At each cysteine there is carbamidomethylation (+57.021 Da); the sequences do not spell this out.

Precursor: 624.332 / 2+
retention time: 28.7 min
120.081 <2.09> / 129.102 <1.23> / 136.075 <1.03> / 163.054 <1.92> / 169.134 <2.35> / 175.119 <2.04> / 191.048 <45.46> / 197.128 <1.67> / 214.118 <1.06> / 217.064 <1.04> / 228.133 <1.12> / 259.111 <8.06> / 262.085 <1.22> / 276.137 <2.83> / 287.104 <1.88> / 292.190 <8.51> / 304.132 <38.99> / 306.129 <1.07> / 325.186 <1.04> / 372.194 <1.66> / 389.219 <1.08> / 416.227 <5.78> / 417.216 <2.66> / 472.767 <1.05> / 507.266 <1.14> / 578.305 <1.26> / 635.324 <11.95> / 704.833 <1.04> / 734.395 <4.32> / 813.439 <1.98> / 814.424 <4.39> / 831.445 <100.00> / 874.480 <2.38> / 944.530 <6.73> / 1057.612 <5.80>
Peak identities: 175.119 -> y1 | 507.266 -> y4 | 578.305 -> y5 | 635.324 -> y6 | 734.395 -> y7 | 831.445 -> y8 | 416.227 -> y8++ | 944.530 -> y9 | 472.767 -> y9++ | 1057.612 -> y10 | 191.048 -> b1 | 304.132 -> b2 | 417.216 -> b3 | 814.424 -> y8-NH3 | 163.054 -> a1 | 276.137 -> a2 | 389.219 -> a3 | 169.134 -> int. PV-CO | 197.128 -> int. PV | 228.133 -> int. VGA | 325.186 -> int. PVGA | 120.081 -> F immonium
Sequences that fit:
1. (carb)-M(ox)ILPVGAANFR [99%]
Modifications: carbamylation on the N-terminus and oxidation on M1
Calculated monoisotopic mass: 1246.6492 Da
Cleavages seen: 8 of 10
Taxon: Homo sapiens
Measured neutral mass: 1246.649 Da
Stretches of unproven order: A8-F10

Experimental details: The biological material was derived from Homo sapiens. Recorded for this sample: run type: fraction series; strain: HEK293; material: cells; fraction: 08. The fragmentation method was HCD.